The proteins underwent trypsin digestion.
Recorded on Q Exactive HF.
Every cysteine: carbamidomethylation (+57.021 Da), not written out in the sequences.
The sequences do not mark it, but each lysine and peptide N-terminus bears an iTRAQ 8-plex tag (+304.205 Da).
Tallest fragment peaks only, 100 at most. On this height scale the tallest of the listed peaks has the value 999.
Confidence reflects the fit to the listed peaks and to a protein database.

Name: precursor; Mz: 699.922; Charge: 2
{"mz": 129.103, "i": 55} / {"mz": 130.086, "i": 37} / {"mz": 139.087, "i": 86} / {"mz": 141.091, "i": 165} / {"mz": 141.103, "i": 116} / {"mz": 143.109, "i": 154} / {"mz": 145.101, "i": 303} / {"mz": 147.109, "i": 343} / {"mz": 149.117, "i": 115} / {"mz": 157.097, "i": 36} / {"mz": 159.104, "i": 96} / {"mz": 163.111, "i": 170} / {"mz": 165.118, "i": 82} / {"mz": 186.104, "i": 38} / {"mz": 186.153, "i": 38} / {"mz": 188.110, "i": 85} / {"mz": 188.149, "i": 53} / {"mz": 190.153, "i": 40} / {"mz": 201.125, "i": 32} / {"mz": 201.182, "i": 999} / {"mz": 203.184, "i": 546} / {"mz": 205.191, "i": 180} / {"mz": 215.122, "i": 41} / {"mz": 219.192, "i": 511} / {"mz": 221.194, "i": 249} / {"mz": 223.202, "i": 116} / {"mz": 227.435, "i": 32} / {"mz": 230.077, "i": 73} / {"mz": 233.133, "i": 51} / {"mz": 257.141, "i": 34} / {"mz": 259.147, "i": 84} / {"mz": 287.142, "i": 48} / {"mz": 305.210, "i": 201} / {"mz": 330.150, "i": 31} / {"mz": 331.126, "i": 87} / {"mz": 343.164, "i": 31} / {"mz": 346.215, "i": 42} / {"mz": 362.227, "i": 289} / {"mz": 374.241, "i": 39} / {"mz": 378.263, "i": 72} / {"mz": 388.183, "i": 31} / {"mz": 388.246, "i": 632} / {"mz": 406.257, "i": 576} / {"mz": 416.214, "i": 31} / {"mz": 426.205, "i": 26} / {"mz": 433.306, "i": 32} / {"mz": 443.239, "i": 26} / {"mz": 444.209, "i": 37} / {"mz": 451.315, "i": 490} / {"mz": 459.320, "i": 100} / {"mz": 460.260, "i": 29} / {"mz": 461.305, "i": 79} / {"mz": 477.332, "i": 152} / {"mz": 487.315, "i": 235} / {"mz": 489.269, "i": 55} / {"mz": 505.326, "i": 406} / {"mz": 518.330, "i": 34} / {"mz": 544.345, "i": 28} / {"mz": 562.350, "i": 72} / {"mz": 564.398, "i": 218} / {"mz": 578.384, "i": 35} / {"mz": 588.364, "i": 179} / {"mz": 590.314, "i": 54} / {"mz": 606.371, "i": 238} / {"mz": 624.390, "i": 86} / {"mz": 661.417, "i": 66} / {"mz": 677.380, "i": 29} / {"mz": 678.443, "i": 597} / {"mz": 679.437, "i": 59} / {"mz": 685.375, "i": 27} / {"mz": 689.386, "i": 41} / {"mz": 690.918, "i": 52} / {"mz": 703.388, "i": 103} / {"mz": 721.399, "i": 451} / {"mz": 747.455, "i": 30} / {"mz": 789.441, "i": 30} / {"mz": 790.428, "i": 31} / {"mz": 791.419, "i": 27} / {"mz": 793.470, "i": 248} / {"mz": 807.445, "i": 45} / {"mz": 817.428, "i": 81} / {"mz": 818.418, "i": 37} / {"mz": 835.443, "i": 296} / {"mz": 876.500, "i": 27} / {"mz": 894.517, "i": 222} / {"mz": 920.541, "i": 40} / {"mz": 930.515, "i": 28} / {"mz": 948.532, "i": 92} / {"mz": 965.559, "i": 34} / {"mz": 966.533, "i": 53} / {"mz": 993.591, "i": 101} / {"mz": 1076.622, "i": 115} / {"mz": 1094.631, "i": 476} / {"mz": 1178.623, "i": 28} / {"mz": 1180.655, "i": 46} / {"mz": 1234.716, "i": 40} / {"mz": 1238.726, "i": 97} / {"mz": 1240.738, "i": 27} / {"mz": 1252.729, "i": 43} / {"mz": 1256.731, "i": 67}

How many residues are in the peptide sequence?
Number of residues: 7.

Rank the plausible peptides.
TVSENLK, probable

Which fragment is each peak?
y3 = 678.443 | b1 = 406.257 | y1 = 451.315 | b4 = 721.399 | b2 = 505.326 | b5 = 835.443 | b2-H2O = 487.315 | y5 = 894.517 | y2 = 564.398 | intact tag = 305.210 | a2 = 477.332 | b4-H2O = 703.388 | y6 = 993.591 | b6 = 948.532 | int. SEN = 331.126 | b5-H2O = 817.428 | a1 = 378.263 | y3-NH3 = 661.417 | parent-H2O^2+ = 690.918 | a5 = 807.445 | int. SENL = 444.209 | b5-NH3 = 818.418 | y1-H2O = 433.306 | b6-H2O = 930.515 | y5-H2O = 876.500

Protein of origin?
DNA helicase MCM8 (MCM8, A0A452ELG8), residues 564 to 570 (other genes whose proteins hold it: 1).